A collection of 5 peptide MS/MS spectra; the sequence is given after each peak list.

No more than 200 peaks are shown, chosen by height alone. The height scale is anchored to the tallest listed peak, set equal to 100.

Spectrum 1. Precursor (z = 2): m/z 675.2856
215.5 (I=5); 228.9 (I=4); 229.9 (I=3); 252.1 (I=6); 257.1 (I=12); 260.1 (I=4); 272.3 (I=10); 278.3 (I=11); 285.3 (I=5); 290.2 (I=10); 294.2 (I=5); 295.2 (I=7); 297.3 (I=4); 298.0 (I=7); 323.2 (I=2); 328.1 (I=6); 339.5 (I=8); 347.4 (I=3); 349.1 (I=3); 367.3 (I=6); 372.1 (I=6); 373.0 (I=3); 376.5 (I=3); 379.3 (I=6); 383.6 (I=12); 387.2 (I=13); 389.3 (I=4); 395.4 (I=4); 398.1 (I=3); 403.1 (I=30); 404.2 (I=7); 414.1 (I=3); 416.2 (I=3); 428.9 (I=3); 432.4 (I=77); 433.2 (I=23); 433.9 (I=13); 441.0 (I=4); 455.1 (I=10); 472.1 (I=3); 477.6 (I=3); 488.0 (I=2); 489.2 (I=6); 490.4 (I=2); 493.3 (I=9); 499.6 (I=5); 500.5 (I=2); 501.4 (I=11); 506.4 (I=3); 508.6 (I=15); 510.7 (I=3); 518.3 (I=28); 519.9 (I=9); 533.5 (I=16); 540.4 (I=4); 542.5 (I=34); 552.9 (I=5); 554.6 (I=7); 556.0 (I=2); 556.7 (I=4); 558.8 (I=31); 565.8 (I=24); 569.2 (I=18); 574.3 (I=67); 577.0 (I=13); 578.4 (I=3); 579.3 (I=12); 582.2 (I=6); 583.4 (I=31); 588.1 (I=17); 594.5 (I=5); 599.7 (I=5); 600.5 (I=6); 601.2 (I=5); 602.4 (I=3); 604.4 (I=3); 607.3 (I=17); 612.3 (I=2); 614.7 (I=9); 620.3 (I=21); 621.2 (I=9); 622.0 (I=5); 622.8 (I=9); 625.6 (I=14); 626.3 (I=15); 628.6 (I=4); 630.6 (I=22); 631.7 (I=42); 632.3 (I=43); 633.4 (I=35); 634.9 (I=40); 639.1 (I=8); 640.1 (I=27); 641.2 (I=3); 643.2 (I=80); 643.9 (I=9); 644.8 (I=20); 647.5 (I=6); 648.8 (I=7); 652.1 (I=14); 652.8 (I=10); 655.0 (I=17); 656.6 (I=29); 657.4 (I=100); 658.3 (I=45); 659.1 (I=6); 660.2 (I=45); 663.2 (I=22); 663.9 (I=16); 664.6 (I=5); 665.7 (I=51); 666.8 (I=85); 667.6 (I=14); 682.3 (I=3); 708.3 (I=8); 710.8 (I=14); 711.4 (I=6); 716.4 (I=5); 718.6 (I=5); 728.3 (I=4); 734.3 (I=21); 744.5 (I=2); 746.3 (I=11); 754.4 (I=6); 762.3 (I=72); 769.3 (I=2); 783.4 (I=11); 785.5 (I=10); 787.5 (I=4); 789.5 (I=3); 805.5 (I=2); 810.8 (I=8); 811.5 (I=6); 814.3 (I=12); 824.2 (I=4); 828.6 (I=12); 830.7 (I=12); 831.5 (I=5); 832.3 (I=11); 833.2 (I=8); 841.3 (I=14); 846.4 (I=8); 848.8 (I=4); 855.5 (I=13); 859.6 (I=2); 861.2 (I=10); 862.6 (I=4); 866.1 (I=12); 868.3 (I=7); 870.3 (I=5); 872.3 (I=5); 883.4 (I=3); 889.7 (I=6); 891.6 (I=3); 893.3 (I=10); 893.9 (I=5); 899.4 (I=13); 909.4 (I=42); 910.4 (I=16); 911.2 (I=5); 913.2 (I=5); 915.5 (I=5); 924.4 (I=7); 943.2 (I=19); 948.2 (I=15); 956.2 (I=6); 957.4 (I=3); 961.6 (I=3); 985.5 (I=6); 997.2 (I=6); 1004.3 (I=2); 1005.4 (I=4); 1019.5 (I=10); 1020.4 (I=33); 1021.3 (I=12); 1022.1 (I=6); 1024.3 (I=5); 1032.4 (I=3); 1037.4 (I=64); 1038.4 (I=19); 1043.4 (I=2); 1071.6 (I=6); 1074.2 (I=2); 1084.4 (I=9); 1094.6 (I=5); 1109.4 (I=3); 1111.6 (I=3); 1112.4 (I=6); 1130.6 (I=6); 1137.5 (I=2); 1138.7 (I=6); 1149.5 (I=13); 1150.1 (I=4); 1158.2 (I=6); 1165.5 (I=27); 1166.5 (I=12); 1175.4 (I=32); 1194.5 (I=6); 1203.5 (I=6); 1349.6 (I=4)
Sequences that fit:
  SPQQM[+15.9949]EDDLDR, 99%
Chemical formula: C52H84N16O24S
Protein's organism: Ceratopteris richardii
Neutral mass: 1348.557 Da
Annotation:
y2: 290.2
b3-H2O: 295.2
y3: 403.1
y3 iso1: 404.2
y7²⁺: 455.1
y4: 518.3
y9²⁺: 583.4
y10²⁺: 631.7
y6: 762.3
b7-H2O: 814.3
b7: 832.3
y7: 909.4
y7 iso1: 910.4
y8-NH3: 1020.4
y8-NH3 iso1: 1021.3
y8: 1037.4
y8 iso1: 1038.4
b9-NH3: 1043.4
y9: 1165.5
y9 iso1: 1166.5
b10: 1175.4

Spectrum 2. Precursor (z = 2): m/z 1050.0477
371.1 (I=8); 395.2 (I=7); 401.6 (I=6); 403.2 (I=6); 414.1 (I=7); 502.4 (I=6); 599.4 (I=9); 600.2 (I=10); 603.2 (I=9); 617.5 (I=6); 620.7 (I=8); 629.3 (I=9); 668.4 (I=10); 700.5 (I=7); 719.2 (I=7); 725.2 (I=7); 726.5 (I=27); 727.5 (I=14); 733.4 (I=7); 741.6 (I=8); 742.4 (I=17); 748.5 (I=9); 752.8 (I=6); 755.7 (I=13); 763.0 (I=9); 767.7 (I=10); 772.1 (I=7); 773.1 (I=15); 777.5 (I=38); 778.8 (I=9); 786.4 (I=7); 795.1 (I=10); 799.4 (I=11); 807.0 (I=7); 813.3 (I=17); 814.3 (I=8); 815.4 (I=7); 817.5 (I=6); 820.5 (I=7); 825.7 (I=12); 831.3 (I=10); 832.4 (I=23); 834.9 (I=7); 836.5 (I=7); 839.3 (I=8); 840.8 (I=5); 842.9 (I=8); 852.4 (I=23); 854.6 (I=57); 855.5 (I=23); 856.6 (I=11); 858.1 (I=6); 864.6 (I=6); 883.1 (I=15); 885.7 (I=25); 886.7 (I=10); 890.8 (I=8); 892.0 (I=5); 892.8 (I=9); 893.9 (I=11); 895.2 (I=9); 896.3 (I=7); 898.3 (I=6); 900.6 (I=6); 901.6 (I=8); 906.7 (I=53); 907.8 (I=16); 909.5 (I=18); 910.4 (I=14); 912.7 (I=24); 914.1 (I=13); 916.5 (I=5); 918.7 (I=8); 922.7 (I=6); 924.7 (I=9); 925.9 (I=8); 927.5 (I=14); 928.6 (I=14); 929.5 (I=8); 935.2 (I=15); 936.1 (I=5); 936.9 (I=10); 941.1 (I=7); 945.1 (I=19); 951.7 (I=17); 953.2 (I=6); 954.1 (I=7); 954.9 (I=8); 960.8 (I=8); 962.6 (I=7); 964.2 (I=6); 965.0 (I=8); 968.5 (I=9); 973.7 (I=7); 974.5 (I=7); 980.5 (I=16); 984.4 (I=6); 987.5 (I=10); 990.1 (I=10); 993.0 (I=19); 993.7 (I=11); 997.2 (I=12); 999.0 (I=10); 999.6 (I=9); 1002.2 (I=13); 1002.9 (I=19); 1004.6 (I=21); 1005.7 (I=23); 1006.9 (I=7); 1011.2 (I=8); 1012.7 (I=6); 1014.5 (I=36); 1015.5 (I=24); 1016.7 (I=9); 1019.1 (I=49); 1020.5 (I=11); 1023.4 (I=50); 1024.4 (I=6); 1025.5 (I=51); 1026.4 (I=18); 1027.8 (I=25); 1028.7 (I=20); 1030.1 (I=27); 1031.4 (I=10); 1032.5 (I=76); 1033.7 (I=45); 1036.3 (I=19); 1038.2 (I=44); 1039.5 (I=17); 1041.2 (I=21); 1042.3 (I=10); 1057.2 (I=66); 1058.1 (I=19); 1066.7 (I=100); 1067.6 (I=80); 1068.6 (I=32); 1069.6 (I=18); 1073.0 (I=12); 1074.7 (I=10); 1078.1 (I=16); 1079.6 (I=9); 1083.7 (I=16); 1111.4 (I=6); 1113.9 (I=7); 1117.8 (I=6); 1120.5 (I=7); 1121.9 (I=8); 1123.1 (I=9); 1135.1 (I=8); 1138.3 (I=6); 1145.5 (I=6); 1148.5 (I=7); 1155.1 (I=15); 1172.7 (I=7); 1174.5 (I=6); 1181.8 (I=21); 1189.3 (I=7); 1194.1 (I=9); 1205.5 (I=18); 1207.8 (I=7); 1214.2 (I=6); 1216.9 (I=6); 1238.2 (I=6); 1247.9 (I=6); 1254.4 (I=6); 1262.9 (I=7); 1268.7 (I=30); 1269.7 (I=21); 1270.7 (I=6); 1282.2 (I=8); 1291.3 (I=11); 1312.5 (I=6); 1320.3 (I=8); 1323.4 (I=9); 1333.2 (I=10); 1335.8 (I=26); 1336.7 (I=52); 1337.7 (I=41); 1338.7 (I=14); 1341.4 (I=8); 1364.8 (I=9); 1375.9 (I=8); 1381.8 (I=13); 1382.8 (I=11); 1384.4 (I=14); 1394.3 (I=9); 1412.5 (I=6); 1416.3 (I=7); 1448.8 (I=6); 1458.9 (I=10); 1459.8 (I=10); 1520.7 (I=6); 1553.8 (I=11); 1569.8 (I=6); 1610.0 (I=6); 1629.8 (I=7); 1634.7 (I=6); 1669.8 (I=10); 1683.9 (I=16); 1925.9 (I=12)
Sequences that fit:
  DTITGETLSDPDKPVILER, 99%
Chemical formula: C90H151N23O34
Protein's organism: Ceratopteris richardii
Neutral mass: 2098.081 Da
Annotation:
a4: 403.2
b6-H2O: 599.4
y5: 629.3
y6: 726.5
y6 iso1: 727.5
b8: 831.3
y7-H2O: 836.5
y7: 854.6
y7 iso1: 855.5
y16²⁺: 885.7
p-H2O²⁺: 1041.2
y9: 1066.7
y9 iso1: 1067.6
y10: 1181.8
y11: 1268.7
y11 iso1: 1269.7
y12-NH3: 1364.8
y12: 1381.8
y12 iso1: 1382.8
b15: 1569.8

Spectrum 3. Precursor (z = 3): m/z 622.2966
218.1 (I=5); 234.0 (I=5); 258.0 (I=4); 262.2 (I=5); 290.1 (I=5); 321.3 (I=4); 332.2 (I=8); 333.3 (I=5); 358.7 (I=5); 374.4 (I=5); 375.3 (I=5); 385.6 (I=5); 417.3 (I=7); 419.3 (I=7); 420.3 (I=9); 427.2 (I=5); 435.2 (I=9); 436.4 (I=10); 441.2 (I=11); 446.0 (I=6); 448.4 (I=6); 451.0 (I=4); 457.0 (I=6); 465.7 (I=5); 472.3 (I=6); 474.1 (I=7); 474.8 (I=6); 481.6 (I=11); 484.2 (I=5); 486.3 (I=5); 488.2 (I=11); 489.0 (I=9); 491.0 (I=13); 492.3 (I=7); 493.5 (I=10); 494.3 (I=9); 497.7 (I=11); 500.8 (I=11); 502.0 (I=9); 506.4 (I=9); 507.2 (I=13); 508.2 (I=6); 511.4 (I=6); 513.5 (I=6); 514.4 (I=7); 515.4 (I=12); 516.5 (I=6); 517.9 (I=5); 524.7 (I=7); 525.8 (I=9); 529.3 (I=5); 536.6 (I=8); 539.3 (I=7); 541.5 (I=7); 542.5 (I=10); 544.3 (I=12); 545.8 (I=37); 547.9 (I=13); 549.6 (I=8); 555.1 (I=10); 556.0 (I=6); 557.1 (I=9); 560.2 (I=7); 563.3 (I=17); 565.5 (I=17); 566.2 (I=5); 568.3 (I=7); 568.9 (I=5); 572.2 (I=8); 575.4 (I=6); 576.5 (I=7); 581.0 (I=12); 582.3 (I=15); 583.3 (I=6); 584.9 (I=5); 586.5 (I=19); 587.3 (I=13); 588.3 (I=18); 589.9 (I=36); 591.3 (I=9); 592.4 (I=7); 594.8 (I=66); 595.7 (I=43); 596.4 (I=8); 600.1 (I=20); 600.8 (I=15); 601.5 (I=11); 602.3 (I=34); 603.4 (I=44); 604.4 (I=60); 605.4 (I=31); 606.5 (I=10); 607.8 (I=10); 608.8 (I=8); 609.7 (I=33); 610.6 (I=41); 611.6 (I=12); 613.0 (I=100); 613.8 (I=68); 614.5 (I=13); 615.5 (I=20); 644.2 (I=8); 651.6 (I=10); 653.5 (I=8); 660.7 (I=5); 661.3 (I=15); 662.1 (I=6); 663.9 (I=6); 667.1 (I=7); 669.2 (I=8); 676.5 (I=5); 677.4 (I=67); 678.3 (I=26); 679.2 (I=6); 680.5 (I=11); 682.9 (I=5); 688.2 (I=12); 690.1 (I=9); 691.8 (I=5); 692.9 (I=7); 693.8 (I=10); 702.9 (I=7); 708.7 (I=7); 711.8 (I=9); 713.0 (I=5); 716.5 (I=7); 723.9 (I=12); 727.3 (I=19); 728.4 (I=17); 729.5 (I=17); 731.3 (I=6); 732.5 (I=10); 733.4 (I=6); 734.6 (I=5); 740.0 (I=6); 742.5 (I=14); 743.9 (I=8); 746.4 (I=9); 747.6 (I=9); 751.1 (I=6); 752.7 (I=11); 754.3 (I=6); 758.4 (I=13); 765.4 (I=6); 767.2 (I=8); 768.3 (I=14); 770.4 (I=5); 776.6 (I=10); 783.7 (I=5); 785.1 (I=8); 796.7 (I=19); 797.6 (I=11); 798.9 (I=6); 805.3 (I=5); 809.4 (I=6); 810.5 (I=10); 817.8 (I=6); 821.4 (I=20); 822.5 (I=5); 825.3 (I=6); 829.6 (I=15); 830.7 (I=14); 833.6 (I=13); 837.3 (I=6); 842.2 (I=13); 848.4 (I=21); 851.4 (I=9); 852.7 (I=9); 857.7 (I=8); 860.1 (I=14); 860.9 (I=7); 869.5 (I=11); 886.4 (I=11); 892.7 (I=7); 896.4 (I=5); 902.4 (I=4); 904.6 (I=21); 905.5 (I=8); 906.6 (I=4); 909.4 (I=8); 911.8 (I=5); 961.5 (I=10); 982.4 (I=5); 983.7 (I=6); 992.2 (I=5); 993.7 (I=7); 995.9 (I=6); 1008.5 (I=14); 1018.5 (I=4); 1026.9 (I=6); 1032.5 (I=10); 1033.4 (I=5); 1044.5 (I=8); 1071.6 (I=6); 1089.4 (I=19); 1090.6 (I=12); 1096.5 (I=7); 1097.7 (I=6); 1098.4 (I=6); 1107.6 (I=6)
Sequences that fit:
  MVGESTEAVGAGVGGGSSNAK, 90%
Chemical formula: C74H125N23O31S
Neutral mass: 1863.868 Da
Annotation:
y4: 419.3
y12²⁺ or b10²⁺: 481.6
y5: 506.4
y6: 563.3
b13²⁺: 594.8
y8: 677.4
y8 iso1: 678.3
b16²⁺: 680.5
b17²⁺: 723.9
y9: 776.6
y10: 833.6
b20²⁺: 860.1
y11 or b9: 904.6
b10 or y12: 961.5
b11: 1032.5
b11 iso1: 1033.4

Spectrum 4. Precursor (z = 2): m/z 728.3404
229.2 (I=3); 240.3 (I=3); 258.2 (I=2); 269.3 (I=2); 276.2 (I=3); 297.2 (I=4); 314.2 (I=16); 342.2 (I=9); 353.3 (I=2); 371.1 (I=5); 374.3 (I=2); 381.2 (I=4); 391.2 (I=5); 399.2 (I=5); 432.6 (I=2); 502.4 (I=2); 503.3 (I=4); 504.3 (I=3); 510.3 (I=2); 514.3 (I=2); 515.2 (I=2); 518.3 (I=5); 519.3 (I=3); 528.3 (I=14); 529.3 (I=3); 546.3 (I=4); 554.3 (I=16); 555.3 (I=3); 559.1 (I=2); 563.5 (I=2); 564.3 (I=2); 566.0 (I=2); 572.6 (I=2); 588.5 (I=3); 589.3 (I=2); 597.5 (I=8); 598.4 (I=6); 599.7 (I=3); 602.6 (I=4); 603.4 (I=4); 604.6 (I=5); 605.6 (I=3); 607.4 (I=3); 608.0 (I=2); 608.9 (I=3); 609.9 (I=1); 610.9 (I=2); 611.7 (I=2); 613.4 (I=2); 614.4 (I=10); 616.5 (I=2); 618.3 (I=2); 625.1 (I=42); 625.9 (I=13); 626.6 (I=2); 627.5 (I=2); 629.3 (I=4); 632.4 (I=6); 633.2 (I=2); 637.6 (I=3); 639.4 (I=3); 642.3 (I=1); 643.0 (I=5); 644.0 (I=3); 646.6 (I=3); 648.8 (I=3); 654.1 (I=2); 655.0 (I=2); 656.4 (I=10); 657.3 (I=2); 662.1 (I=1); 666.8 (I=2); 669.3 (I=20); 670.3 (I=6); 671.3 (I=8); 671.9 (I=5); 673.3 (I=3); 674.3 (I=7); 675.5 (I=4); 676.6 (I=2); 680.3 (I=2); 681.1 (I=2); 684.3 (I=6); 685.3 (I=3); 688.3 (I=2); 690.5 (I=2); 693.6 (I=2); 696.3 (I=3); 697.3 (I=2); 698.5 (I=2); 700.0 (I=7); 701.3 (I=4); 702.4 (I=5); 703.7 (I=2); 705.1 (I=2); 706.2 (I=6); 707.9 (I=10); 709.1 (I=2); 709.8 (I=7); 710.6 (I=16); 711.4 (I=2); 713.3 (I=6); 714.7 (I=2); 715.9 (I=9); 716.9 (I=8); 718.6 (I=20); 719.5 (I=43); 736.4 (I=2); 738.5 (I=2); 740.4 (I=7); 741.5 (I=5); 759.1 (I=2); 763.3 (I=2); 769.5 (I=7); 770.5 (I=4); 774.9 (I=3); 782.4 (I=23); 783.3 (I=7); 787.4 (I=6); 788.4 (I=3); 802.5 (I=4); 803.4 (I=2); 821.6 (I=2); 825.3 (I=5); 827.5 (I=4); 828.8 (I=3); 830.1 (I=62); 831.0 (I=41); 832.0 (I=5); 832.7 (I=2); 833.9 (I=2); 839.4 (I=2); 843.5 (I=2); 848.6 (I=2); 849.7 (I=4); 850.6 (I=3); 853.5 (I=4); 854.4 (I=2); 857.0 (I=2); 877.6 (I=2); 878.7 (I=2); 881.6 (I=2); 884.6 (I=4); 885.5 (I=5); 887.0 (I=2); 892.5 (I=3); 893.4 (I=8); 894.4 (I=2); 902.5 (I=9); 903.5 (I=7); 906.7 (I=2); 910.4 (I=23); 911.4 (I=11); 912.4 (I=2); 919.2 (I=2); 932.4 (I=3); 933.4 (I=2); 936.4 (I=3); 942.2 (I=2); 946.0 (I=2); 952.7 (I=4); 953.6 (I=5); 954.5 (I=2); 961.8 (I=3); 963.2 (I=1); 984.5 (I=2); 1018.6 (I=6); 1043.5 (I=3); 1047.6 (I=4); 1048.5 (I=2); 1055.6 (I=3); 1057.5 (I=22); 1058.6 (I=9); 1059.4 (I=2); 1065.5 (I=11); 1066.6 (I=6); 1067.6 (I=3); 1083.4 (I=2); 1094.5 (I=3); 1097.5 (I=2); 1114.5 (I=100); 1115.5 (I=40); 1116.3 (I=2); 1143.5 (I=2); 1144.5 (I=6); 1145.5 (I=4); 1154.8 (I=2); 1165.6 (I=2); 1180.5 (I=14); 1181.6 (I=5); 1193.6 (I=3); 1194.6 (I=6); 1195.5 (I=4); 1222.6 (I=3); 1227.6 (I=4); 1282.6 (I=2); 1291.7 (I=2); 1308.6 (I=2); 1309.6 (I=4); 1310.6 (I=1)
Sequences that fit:
  GGGGIGFQLDYDEK, 99%
Chemical formula: C64H94N16O23
Protein's organism: Ceratopteris richardii
Neutral mass: 1454.666 Da
Annotation:
b4: 229.2
y2: 276.2
a5: 314.2
b5: 342.2
b6-H2O: 381.2
y3: 391.2
b6: 399.2
b7-H2O: 528.3
b7: 546.3
y4: 554.3
y4 iso1: 555.3
y10²⁺: 614.4
b8-H2O: 656.4
y5: 669.3
y5 iso1: 670.3
b8: 674.3
b8 iso1: 675.5
p-H2O²⁺: 719.5
b9-H2O: 769.5
y6: 782.4
y6 iso1: 783.3
b9: 787.4
b9 iso1: 788.4
y7-H2O: 892.5
y7-NH3: 893.4
y7-NH3 iso1: 894.4
b10: 902.5
y7: 910.4
y7 iso1: 911.4
b11-H2O: 1047.6
y8: 1057.5
y8 iso1: 1058.6
b11: 1065.5
b11 iso1: 1066.6
y9-NH3: 1097.5
y9: 1114.5
y9 iso1: 1115.5
b12: 1180.5
b12 iso1: 1181.6
y10: 1227.6
b13: 1309.6
b13 iso1: 1310.6

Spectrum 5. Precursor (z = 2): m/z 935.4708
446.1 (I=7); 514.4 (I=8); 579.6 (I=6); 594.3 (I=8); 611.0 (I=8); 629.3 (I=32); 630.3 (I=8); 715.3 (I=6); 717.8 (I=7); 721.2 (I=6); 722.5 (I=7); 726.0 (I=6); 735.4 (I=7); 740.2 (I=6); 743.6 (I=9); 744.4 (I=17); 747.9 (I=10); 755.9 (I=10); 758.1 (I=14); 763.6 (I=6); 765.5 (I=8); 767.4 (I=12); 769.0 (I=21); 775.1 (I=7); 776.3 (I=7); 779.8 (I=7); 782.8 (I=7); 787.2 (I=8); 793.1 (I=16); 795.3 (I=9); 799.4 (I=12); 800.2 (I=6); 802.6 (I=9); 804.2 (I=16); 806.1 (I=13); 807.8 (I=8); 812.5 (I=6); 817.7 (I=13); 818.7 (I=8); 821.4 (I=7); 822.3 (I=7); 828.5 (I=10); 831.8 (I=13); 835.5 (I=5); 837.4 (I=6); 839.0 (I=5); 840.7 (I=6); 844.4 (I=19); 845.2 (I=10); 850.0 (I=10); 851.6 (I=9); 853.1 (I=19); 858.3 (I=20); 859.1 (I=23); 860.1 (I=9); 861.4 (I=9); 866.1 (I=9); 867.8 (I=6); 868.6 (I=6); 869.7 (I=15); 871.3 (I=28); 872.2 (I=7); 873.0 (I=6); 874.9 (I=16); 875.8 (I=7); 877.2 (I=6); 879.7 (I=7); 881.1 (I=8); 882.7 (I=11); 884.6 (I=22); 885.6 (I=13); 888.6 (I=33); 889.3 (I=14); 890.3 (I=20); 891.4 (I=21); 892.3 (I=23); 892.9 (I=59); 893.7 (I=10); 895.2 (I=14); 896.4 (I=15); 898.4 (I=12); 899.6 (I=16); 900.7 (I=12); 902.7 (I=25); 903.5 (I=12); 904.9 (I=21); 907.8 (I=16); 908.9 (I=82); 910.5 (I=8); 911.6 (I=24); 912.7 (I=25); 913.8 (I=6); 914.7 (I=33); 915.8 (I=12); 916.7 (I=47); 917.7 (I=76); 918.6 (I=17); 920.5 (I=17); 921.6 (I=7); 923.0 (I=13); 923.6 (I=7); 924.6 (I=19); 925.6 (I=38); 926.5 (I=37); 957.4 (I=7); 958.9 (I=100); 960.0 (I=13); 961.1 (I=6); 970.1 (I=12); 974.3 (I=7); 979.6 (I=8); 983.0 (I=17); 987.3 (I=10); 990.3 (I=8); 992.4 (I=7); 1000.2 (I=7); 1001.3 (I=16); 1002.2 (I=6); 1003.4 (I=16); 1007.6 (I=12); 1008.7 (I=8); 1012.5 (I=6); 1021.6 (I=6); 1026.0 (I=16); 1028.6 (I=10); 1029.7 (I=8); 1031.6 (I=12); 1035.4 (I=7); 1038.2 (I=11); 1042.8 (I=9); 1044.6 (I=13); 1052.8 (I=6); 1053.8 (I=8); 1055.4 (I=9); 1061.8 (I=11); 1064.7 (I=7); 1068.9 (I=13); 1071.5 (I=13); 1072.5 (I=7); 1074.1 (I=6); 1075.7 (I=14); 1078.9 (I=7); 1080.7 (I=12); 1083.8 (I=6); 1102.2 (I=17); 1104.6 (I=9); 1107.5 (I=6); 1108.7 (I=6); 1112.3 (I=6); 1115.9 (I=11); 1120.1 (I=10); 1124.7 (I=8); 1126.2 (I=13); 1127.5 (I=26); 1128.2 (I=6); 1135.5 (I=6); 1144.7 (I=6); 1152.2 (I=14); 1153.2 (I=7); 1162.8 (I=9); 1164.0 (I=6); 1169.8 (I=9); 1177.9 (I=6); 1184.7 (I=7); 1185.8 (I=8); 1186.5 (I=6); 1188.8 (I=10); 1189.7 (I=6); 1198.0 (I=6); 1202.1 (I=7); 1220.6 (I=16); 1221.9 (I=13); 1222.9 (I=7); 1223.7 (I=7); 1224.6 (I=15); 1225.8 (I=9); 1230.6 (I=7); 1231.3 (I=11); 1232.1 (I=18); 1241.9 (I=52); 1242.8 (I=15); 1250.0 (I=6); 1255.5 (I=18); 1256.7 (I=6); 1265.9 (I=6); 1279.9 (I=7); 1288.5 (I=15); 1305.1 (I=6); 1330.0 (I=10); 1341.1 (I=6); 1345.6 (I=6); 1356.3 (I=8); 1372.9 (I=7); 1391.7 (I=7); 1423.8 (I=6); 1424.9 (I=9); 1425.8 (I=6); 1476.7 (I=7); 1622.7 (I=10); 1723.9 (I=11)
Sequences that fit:
  ERVEDGIFGTSGGIGFTK, 90%
Chemical formula: C82H128N22O28
Protein's organism: Ceratopteris richardii
Neutral mass: 1868.927 Da
Annotation:
b5: 629.3
b5 iso1: 630.3
y15²⁺: 743.6
y16²⁺: 793.1
b7: 799.4
y10: 924.6
b9: 1003.4
y11: 1071.5
y11 iso1: 1072.5
b10: 1104.6
y12: 1184.7
b12-H2O: 1230.6
y13: 1241.9
y13 iso1: 1242.8
b13-NH3: 1288.5
b16: 1622.7
b17 or y17-NH3: 1723.9

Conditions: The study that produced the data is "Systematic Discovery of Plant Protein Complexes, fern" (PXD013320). Taxonomy: Ceratopteris richardii. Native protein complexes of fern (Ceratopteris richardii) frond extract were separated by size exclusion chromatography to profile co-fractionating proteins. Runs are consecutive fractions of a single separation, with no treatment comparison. The protease used was trypsin. Mass spectrometer used: Orbitrap Fusion. MS2 resolution: low (0.5 m/z tolerance).